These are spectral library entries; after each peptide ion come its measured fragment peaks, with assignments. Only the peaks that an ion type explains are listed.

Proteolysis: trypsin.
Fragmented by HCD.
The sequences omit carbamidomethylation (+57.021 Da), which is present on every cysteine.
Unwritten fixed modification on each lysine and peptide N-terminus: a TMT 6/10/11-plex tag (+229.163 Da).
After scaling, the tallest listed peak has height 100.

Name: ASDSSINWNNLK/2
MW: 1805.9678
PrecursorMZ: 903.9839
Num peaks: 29
159.090 9 immonium W
230.169 100 tag ion
273.211 20 a1+
301.127 5 int. NW
301.205 22 b1+
376.273 45 y1+
388.237 12 b2+
489.356 21 y2+
503.263 65 b3+
590.294 17 b4+
603.398 19 y3+
649.331 19 a5+
659.315 11 b5-H2O+
677.325 52 b5+
700.414 6 y4-NH3+
717.440 25 y4+
762.414 19 a6+
772.397 6 b6-H2O+
790.408 27 b6+
895.471 13 p-NH3++
1000.532 6 y6-NH3+
1017.560 25 y6+
1062.535 10 a8+
1090.528 12 b8+
1204.570 16 b9+
1304.706 11 y9+
1318.611 14 b10+
1431.694 5 b11+
1506.763 5 y11+
Probability: 99%

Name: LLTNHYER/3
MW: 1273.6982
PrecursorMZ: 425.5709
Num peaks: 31
110.070 100 immonium H
112.086 6 immonium R-NH3
136.075 18 immonium Y
158.091 4 y1-NH3+
175.118 39 y1+
230.169 35 tag ion
252.107 3 int. NH
265.116 7 int. YE-CO
273.133 5 int. HY-CO
287.133 4 y2-NH3+
293.111 3 int. YE
301.128 4 int. HY
302.643 7 y4++
304.159 16 y2+
315.257 16 a1+
343.252 44 b1+
419.895 5 p-NH3+++
428.341 8 a2+
450.194 4 y3-NH3+
456.335 26 b2+
467.222 38 y3+
529.388 4 a3+
539.371 8 b3-H2O+
557.381 12 b3+
604.279 8 y4+
643.429 3 a4+
671.423 14 b4+
701.293 5 y5-NH3+
791.455 3 b5-NH3+
802.340 5 y6-NH3+
915.426 4 y7-NH3+
Probability: 99%